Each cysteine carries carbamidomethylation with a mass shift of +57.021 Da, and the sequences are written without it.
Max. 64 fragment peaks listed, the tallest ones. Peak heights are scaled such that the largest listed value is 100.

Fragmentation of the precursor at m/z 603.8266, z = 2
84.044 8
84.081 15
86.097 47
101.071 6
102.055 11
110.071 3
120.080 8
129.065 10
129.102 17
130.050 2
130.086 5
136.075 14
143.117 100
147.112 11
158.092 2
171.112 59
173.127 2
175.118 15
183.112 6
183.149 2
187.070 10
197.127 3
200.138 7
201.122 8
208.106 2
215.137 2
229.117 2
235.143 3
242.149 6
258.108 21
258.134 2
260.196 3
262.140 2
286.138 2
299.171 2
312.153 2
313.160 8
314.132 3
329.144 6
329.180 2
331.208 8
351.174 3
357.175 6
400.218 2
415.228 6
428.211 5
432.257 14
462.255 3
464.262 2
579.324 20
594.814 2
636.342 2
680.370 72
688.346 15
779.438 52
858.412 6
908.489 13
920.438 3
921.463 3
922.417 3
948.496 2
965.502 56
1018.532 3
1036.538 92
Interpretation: AVAGEVTFTGVR (99%)
Matched intensity: 76%
Backbone bonds with an ion: 9 of 11
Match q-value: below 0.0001
Measured neutral mass: 1205.639 Da
Fragment matches:
- immonium E-H2O, 84.044
- internal-AG-CO, 101.071
- immonium E, 102.055
- immonium F, 120.080
- internal-AG, 129.065
- a2, 143.117
- y1-NH3, 158.092
- b2, 171.112
- internal-VT-CO, 173.127
- y1, 175.118
- internal-VT-H2O, 183.112
- internal-GE, 187.070
- internal-VT, 201.122
- internal-EV, 229.117
- b3, 242.149
- internal-AGE, 258.108
- internal-GEV, 286.138
- b4, 299.171
- y3, 331.208
- internal-VAGE, 357.175
- a5, 400.218
- y4-NH3, 415.228
- b5, 428.211
- y4, 432.257
- y5, 579.324
- prec-H2O^2, 594.814
- y6, 680.370
- y7, 779.438
- y8, 908.489
- y9, 965.502
- y10-H2O, 1018.532
- y10, 1036.538

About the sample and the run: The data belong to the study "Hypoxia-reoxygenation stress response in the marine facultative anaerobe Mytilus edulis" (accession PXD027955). The sample analysed here came from Mytilus edulis. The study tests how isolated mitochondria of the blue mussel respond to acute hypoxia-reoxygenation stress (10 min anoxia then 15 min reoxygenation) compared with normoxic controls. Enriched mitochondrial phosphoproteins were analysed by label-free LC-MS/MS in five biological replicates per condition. Experimental condition: material: digestive gland mitochondria; extract: phosphoprotein enrichment; treatment: normoxic control. Proteins were digested with trypsin. Instrument: Q Exactive.